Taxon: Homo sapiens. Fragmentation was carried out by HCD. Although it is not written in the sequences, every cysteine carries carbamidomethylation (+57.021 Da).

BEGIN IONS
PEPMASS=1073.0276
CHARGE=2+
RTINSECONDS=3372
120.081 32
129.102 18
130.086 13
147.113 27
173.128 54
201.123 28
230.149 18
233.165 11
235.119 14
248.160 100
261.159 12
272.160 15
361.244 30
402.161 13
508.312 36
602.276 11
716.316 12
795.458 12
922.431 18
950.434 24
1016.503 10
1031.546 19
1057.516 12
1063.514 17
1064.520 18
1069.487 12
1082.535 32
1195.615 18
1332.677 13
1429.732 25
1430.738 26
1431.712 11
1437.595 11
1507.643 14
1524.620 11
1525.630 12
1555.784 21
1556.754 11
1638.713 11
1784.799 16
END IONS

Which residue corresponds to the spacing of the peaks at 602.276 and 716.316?
They sit 114.040 apart, and that matches asparagine (N) (residue mass 114.043).

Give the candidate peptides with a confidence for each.
SIAGGTDNPHIGDDSSIFITK
Match probability: 99%

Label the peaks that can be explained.
248.160: y2
173.128: a2
508.312: y4
120.081: F immonium
1082.535: y10
361.244: y3
201.123: b2
147.113: y1
1430.738: y13 13C
1429.732: y13
950.434: b10
230.149: y2-H2O
129.102: y1-H2O
1195.615: y11
922.431: a10
1064.520: prec-NH3²⁺
1063.514: b11
1784.799: b18
272.160: b3
235.119: PH internal
130.086: y1-NH3
1332.677: y12
795.458: y7
261.159: IF internal
716.316: b8
602.276: b7
233.165: IF-CO internal

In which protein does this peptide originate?
Disks large homolog 1 (DLG1, Q12959), residues 237 to 257.

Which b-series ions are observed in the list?
b2, b3, b7, b8, b10, b11 and b18.